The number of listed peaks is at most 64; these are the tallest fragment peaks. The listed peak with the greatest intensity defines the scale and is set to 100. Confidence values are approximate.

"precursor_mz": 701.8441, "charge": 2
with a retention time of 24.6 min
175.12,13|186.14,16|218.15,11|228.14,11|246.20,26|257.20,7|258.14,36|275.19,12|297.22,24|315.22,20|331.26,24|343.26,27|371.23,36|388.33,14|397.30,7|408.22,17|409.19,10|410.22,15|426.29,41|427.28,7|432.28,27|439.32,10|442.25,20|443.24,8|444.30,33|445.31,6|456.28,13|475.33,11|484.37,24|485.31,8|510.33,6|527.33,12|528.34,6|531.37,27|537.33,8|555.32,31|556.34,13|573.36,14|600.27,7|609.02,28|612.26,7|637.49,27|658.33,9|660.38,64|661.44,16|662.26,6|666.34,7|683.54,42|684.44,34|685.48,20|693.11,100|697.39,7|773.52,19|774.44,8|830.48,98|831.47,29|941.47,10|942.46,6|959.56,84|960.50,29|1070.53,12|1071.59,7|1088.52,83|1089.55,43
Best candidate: EGKEEGIEVGEAR (0.99)
PTMs: none
Calculated monoisotopic mass: 1401.6736 Da
Intensity explained: 64%
Neutral mass: 1401.674 Da
Identified fragments:
175.12  y1
228.14  y2-H2O
246.20  y2
297.22  b3-H2O
315.22  b3
426.29  b4-H2O
432.28  y4
444.30  b4
445.31  b4 M+1
531.37  y5
555.32  b5-H2O
573.36  b5
609.02  y11++
612.26  b6-H2O
637.49  y12++
660.38  y6
661.44  y6 M+1
693.11  precursor-H2O++
773.52  y7
774.44  y7 M+1
830.48  y8
831.47  y8 M+1
941.47  y9-H2O
959.56  y9
960.50  y9 M+1
1070.53  y10-H2O
1088.52  y10
1089.55  y10 M+1

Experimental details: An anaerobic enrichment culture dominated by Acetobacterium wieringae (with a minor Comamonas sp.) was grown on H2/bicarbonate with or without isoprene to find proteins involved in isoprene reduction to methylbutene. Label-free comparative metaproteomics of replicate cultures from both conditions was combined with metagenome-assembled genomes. The sample: organism: enrichment culture (Acetobacterium wieringae and Comamonas sp.); material: cells; medium: H2/bicarbonate minimal medium; treatment: no isoprene; time: 10 days. Digestion: trypsin. Which instrument and fragmentation? Orbitrap Fusion Lumos and HCD. Fragment m/z values are accurate only to about 0.5.